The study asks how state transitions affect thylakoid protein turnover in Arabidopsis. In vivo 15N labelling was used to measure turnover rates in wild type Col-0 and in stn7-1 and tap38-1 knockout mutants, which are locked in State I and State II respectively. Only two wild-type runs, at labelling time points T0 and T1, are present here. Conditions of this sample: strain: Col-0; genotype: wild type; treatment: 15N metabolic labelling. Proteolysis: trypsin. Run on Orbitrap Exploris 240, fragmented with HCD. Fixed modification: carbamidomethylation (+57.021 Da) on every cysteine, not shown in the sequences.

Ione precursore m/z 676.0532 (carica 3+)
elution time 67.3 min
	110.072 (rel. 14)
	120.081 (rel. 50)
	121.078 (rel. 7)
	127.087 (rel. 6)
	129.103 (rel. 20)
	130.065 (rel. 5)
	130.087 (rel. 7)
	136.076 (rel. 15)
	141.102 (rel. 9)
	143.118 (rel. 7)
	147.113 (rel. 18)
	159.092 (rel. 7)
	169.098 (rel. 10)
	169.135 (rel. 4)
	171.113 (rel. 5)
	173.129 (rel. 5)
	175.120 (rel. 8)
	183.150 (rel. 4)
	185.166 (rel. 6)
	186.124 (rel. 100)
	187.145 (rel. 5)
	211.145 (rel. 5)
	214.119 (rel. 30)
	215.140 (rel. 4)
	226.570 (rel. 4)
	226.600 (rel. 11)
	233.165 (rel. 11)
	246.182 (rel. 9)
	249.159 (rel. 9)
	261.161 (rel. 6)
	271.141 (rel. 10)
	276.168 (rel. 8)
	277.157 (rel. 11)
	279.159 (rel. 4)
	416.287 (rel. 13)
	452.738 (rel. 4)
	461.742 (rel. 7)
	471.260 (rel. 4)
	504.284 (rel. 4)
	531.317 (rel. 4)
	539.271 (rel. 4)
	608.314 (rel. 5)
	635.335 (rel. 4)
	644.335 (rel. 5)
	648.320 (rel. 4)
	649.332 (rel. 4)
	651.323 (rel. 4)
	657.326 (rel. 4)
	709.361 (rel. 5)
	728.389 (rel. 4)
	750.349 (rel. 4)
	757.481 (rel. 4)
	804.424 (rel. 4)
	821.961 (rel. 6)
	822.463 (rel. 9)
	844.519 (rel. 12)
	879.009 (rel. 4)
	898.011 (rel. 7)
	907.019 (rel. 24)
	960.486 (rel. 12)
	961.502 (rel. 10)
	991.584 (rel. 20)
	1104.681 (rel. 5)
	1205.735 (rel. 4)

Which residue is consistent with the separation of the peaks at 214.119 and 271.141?
gap=57.022; residue=glycine (G); residue mass=57.021

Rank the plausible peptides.
1. NVGIGKDHTIFSLIDGLVK: high, 99%

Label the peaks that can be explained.
110.072: imm. H | 120.081: imm. F | 129.103: y1-H2O | 130.087: y1-NH3 | 143.118: internal GI-CO | 147.113: y1 | 171.113: internal GI | 186.124: a2 | 187.145: internal TI-CO | 214.119: b2 | 215.140: internal TI | 233.165: internal IF-CO | 246.182: y2 | 261.161: internal IF | 271.141: b3 | 276.168: b6-H2O++ | 416.287: y4 | 452.738: b9-H2O++ | 461.742: b9++ | 531.317: y5 | 635.335: b12++ | 757.481: y7 | 821.961: y15++ | 822.463: y15++ M+1 | 844.519: y8 | 898.011: y17-H2O++ | 907.019: y17++ | 991.584: y9 | 1104.681: y10

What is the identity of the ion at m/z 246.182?
m/z 246.182 is labelled y2, which refers to the last 2 residues (VK), charge 1+.

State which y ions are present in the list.
y1, y2, y4, y5, y7, y8, y9, y10, y15 and y17.

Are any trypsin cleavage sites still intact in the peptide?
Cleavage was missed after K6, for a total of 1.

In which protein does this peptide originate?
Large ribosomal subunit protein bL27c (RPL27, Q9FLN4), residues 107 to 125 (other genes whose proteins hold it: 4).